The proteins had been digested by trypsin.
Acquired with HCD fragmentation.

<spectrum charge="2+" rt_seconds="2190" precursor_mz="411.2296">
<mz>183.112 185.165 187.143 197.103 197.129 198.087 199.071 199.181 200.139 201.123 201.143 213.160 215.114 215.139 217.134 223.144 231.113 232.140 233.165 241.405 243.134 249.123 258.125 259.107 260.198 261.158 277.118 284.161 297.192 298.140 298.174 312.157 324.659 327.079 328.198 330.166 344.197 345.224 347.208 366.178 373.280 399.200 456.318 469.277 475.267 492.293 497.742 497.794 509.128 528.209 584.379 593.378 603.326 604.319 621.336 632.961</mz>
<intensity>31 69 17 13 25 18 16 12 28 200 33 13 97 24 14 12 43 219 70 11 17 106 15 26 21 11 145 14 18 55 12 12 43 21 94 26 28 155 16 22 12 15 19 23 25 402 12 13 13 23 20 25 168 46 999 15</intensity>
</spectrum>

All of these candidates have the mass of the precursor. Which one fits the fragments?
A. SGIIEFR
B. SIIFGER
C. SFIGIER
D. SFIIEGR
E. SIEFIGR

Result: E, SIEFIGR. Count of matched b and y ions: 0 for A, 2 for B, 0 for C, 1 for D and 6 for E.

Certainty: 99%
Peak annotations:
ion	m/z
b2-H2O	183.11
b2	201.12
y2-NH3	215.11
internal IE-CO	215.14
y2	232.14
internal FI-CO	233.17
internal IE	243.13
internal EF-CO	249.12
internal EF-H2O	259.11
internal FI	261.16
internal EF	277.12
b3-H2O	312.16
y3-NH3	328.20
b3	330.17
y3	345.22
y4-NH3	475.27
y4	492.29
y5-H2O	603.33
y5	621.34